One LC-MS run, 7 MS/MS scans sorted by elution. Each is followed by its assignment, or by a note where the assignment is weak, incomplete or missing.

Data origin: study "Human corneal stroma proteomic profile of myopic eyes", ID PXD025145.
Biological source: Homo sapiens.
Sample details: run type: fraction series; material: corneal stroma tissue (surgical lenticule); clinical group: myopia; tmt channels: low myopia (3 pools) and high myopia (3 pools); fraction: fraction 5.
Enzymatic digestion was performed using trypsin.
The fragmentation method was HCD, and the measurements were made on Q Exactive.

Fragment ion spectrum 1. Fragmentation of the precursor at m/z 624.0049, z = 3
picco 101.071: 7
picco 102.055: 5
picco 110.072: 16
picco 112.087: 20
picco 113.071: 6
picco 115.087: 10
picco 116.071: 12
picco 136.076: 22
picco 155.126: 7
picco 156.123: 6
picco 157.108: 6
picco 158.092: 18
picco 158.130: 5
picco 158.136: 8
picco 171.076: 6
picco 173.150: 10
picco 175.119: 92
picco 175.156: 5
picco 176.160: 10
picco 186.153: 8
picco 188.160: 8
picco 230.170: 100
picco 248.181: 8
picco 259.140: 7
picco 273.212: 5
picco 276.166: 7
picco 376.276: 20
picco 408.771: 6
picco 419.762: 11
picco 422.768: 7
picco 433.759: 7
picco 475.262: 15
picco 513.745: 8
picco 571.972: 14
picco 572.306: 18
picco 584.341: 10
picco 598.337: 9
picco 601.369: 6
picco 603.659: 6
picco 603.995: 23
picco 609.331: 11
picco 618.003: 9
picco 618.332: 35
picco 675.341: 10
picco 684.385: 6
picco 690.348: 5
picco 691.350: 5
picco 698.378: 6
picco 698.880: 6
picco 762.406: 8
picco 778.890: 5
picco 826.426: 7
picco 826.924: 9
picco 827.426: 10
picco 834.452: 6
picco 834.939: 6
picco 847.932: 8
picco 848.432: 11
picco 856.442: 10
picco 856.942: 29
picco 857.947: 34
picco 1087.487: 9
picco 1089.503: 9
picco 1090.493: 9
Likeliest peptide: (+229.16)-K(+229.16)QELSEAEQATR and a sodium ion in place of a proton (+21.982 Da), position not fixed by the fragments
Probability: 90%
Taxon: Homo sapiens
Identified fragments: 101.07 (imm Q); 102.06 (imm E); 112.09 (imm R-NH3); 157.11 (y1-H2O); 158.09 (y1-NH3); 175.12 (y1); 230.17 (intact tag); 259.14 (y2-NH3); 276.17 (y2); 422.77 (b3++); 475.26 (y4); 513.75 (y9++); 598.34 (b6++); 618.00 (parent-H2O+++); 618.33 (parent-NH3+++); 675.34 (y6); 698.38 (b8++); 698.88 (b8++ 13C); 762.41 (b9++)

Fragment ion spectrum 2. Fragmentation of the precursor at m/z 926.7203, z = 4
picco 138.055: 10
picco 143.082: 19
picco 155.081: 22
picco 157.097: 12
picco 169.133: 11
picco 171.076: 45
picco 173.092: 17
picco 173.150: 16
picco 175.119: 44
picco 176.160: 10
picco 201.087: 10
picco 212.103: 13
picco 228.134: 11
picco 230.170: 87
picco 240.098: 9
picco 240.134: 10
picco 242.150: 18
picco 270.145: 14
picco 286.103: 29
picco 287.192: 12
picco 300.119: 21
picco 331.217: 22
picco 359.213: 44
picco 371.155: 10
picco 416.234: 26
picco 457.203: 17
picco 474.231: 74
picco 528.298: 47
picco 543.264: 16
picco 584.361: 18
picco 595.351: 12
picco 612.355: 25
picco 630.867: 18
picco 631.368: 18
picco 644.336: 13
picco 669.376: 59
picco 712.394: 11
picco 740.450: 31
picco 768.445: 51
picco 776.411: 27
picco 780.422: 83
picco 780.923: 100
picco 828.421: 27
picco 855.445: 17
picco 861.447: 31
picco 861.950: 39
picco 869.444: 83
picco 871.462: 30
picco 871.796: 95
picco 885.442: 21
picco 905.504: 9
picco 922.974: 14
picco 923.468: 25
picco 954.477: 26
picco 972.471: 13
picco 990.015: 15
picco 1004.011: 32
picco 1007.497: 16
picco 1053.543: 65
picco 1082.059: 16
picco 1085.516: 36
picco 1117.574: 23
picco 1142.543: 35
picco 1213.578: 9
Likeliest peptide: (+229.16)-GPSGP(+15.99)P(+15.99)GPDGNK(+229.16)GEP(+15.99)GVVGAVGTAGP(+15.99)SGPSGLP(+15.99)GER
Probability: 30%
Could also be: (+229.16)-GPSGPP(+15.99)GP(+15.99)DGNK(+229.16)GEP(+15.99)GVVGAVGTAGP(+15.99)SGPSGLP(+15.99)GER (confidence 30%)
Same sequence; the site is what is uncertain.
Identified fragments for the first candidate: 175.12 (y1); 228.13 (int. VGA); 230.17 (intact tag); 270.15 (int. P(+15.99)GV); 287.19 (b1); 300.12 (int. GEP(+15.99)); 371.16 (int. SGP(+15.99)P(+15.99)); 457.20 (y4-NH3); 474.23 (y4); 528.30 (b4); 543.26 (y11++); 644.34 (y6); 776.41 (b12++); 828.42 (y8); 869.44 (b14++); 885.44 (y9); 954.48 (b16++); 972.47 (y10); 1004.01 (b17++); 1053.54 (b18++); 1082.06 (b19++); 1085.52 (y11); 1117.57 (b20++); 1142.54 (y12); 1213.58 (y13)

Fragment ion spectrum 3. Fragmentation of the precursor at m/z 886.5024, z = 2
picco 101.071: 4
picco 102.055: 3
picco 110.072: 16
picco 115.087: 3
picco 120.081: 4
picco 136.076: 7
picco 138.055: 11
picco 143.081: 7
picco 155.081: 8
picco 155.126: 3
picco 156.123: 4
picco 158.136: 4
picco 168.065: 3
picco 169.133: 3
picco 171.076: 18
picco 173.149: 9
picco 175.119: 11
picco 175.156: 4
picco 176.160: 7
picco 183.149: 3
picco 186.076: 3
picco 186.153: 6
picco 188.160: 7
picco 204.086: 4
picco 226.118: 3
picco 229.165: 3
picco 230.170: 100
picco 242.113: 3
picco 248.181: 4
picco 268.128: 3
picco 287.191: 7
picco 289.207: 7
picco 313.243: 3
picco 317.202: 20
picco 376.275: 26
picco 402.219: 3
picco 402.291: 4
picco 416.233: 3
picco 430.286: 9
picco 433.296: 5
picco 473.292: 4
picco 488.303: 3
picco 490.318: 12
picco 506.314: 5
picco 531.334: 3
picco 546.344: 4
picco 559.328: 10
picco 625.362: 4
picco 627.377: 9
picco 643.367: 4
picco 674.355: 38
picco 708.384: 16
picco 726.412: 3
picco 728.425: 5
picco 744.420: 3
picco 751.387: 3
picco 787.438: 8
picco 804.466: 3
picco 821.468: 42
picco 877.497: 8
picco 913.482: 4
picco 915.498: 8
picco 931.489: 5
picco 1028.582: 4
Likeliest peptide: (+229.16)-SLEDLQLTH(+15.99)NK(+229.16)
Probability: 75%
Identified fragments: 101.07 (imm Q); 102.06 (imm E); 110.07 (imm H); 230.17 (intact tag); 289.21 (a1); 317.20 (b1); 376.28 (y1); 402.29 (a2); 430.29 (b2); 473.29 (y2-NH3); 490.32 (y2); 531.33 (a3); 559.33 (b3); 625.36 (y3-H2O); 643.37 (y3); 674.36 (b4); 726.41 (y4-H2O); 744.42 (y4); 787.44 (b5); 877.50 (parent-H2O++); 915.50 (b6); 1028.58 (b7)

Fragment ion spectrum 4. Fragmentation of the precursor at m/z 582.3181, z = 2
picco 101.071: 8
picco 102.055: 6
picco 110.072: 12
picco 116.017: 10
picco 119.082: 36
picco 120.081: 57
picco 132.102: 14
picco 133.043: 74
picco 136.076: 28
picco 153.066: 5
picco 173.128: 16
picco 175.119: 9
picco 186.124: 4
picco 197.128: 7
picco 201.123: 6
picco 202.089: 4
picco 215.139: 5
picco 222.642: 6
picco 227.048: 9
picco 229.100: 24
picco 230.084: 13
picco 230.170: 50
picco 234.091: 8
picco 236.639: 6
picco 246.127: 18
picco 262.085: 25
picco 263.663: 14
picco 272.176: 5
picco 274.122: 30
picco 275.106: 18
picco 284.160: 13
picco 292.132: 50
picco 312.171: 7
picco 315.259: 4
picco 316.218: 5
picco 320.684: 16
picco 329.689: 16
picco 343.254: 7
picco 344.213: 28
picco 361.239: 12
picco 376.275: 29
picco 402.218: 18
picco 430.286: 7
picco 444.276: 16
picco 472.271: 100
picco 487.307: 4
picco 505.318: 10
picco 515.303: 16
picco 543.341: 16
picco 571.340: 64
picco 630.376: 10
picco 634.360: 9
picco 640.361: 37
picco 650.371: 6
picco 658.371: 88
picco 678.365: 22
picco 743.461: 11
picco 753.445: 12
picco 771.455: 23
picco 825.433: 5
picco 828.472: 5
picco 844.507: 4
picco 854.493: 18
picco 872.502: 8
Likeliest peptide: (+229.16)-NQVSLTC(+57.02)L
Probability: 99%
Calculated monoisotopic mass: 1162.6219 Da; Stretches of unproven order: none
Identified fragments: 101.07 (imm Q); 132.10 (y1); 133.04 (imm C(cam)); 230.17 (intact tag); 274.12 (y2-H2O); 292.13 (y2); 316.22 (a1); 344.21 (b1); 444.28 (a2); 472.27 (b2); 543.34 (a3); 571.34 (b3); 630.38 (a4); 640.36 (b4-H2O); 658.37 (b4); 743.46 (a5); 753.45 (b5-H2O); 771.46 (b5); 844.51 (a6); 854.49 (b6-H2O); 872.50 (b6)

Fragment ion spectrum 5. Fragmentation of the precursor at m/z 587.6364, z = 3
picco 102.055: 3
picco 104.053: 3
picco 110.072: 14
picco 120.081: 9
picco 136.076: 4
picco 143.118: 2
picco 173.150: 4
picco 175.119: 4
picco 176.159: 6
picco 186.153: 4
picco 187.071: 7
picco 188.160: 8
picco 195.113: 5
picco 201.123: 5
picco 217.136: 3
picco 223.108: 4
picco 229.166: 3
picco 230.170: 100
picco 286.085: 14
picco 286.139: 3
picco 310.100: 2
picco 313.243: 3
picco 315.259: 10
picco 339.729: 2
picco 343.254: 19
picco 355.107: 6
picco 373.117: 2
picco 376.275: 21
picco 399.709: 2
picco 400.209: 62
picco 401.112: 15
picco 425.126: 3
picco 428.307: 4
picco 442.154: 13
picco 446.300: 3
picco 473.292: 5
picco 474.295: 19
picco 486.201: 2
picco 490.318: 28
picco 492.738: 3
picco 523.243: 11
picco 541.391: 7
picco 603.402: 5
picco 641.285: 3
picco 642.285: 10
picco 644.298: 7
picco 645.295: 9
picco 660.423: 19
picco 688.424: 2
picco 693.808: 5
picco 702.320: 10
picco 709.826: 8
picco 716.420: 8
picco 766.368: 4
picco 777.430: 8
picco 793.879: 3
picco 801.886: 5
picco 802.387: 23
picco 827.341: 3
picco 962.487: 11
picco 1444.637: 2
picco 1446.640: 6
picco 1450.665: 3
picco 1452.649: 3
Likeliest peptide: (+229.16)-LMIEMDGTENK(+229.16) with a sodium ion in place of a proton (+21.982 Da); the site is not settled
Probability: 90%
Taxon: Homo sapiens
Identified fragments: 102.06 (imm E); 104.05 (imm M); 230.17 (intact tag); 310.10 (int. GTE(+21.98)); 315.26 (a1); 343.25 (b1); 376.28 (y1); 400.21 (y5++); 425.13 (int. DGTE(+21.98)); 446.30 (a2); 473.29 (y2-NH3); 474.30 (b2); 490.32 (y2); 523.24 (y7++); 688.42 (a4); 709.83 (y10++); 716.42 (b4); 962.49 (b6)

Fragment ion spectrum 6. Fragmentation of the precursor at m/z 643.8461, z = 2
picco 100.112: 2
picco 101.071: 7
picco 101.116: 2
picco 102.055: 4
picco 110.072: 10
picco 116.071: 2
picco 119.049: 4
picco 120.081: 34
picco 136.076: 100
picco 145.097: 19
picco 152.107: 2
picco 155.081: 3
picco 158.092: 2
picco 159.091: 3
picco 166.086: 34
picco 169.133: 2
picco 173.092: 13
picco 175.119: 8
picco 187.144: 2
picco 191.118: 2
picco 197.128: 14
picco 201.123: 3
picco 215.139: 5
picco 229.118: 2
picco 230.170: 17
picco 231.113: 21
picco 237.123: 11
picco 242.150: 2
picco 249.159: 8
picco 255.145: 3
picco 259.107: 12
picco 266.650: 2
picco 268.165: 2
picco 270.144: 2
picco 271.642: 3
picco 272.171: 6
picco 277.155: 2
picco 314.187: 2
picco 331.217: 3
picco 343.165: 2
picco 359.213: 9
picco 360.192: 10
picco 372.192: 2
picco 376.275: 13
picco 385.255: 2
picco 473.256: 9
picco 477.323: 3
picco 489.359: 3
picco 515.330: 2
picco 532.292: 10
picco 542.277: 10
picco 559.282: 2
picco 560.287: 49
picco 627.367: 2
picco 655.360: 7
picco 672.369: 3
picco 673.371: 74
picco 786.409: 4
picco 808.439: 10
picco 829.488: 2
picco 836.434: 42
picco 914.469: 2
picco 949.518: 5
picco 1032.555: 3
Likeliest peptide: (+229.16)-ENSLYLTAF
Probability: 99%
Calculated monoisotopic mass: 1285.6757 Da; Taxon: Homo sapiens; Stretches of unproven order: none
Identified fragments: 102.06 (imm E); 120.08 (imm F); 136.08 (imm Y); 145.10 (int. TA-CO); 155.08 (int. TA-H2O); 166.09 (y1); 173.09 (int. TA); 187.14 (int. LT-CO); 197.13 (int. LT-H2O); 201.12 (int. SL); 215.14 (int. LT); 230.17 (intact tag); 237.12 (y2); 249.16 (int. LY-CO); 277.16 (int. LY); 331.22 (a1); 359.21 (b1); 473.26 (b2); 532.29 (a3); 542.28 (b3-H2O); 560.29 (b3); 655.36 (b4-H2O); 673.37 (b4); 808.44 (a5); 836.43 (b5); 949.52 (b6); 1032.56 (b7-H2O)

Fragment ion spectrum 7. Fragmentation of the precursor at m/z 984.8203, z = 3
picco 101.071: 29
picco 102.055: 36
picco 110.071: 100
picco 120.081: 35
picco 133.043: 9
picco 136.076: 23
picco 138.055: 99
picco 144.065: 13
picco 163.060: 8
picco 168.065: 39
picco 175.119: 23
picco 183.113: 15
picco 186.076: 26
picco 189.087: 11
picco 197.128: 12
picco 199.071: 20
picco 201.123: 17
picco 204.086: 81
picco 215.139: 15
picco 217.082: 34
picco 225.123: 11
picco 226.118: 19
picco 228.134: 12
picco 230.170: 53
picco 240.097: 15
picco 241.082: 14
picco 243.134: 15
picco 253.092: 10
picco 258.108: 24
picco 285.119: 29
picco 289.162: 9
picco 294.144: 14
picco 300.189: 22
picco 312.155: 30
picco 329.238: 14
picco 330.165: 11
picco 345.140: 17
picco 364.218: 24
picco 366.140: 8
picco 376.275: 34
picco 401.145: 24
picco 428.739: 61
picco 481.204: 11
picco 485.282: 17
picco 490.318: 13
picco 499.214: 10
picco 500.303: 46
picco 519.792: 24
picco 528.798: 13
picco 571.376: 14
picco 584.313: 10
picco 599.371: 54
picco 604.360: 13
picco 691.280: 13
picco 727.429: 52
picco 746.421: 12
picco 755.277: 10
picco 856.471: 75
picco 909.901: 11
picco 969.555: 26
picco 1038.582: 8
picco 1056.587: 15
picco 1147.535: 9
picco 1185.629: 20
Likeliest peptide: (+229.16)-VGNVQELSELSEQVLETLHDAM(+15.99)HE
Probability: 80%
Could also be: (+229.16)-VGNVQELSELSEQVLETLH(+15.99)DAMHE (confidence 5%)
Same sequence; the site is what is uncertain.
Taxon: Homo sapiens
Identified fragments for the first candidate: 101.07 (imm Q); 102.06 (imm E); 110.07 (imm H); 230.17 (intact tag); 285.12 (y2); 312.16 (int. ELS-H2O); 329.24 (b1); 330.17 (int. ELS); 345.14 (int. SEQ); 500.30 (b3); 571.38 (a4); 599.37 (b4); 691.28 (y6-CH4SO); 727.43 (b5); 755.28 (y6); 856.47 (b6); 969.56 (b7); 1038.58 (b8-H2O); 1056.59 (b8); 1147.54 (y10-CH4SO); 1185.63 (b9)